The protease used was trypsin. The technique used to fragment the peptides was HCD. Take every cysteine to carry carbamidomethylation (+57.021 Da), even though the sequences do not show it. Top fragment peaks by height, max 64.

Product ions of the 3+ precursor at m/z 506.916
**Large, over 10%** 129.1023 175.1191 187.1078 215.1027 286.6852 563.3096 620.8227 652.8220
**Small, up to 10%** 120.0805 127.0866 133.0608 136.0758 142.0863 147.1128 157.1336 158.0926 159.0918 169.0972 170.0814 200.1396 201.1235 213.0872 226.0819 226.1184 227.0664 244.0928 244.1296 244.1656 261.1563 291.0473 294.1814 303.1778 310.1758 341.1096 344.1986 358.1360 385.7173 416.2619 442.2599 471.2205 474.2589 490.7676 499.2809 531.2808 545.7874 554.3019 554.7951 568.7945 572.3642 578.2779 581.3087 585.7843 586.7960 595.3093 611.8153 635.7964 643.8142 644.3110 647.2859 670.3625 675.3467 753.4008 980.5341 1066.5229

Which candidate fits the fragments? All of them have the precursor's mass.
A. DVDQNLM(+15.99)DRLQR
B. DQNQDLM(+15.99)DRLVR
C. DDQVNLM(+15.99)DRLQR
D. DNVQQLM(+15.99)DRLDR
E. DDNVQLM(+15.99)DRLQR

Answer: A
The counts of b and y ions that match are 11 for A, 4 for B, 8 for C, 1 for D and 7 for E.

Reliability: 99%
Ions assigned:
- 158.0926: y1-NH3
- 175.1191: y1
- 187.1078: a2
- 215.1027: b2
- 244.0928: internal-DQ
- 286.6852: y4^2
- 303.1778: y2
- 344.1986: y5^2
- 358.1360: internal-DQN
- 416.2619: y3
- 442.2599: y7-CH4SO^2
- 471.2205: internal-DQNL
- 474.2589: y7^2
- 499.2809: y8-CH4SO^2
- 531.2808: y8^2
- 563.3096: y9-CH4SO^2
- 572.3642: y4
- 586.7960: y9-NH3^2
- 595.3093: y9^2
- 620.8227: y10-CH4SO^2
- 643.8142: y10-H2O^2
- 644.3110: y10-NH3^2
- 652.8220: y10^2
- 670.3625: y5-NH3